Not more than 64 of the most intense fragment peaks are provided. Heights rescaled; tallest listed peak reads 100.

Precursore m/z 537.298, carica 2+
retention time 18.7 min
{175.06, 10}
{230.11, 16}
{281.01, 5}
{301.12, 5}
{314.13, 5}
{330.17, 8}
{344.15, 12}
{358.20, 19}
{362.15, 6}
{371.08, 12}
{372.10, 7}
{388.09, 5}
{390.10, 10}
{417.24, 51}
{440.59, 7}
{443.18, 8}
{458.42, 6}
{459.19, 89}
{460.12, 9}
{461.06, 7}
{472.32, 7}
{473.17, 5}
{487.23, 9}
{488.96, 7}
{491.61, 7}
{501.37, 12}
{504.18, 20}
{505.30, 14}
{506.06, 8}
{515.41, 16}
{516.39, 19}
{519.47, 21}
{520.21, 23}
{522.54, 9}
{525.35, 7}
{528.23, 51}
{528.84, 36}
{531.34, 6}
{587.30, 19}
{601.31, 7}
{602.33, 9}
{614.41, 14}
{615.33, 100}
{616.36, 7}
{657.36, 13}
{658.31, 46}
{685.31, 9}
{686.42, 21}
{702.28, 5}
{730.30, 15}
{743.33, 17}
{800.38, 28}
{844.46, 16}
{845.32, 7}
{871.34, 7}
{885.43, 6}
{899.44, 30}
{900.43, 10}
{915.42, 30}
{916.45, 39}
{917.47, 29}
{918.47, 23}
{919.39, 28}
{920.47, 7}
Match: [+229.1629]-NDGAVGGVR
Assignment confidence: 99%
Other candidates: nothing close
PTMs: a TMT 6/10/11-plex tag on the N-terminus
Calculated monoisotopic mass: 1072.5828 Da
Matched intensity: 39%
Backbone bonds with an ion: 7 of 8
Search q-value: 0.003
Neutral mass: 1072.581 Da
Marked peaks:
175.06	y1
314.13	y3-NH3
344.15	b1
388.09	y4
459.19	b2
460.12	b2 13C
487.23	y5
528.23	prec-H2O^2
587.30	b4
615.33	y7
616.36	y7 13C
686.42	b5
730.30	y8
743.33	b6
800.38	b7
899.44	b8
900.43	b8 13C

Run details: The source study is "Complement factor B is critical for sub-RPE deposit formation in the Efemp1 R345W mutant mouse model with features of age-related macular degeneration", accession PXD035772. Sample source (organism): Mus musculus. Cleavage enzyme: trypsin. The instrument in this experiment was Orbitrap Fusion Lumos; ions were fragmented by CID. Fragment masses are of low resolution, good to about 0.5 m/z.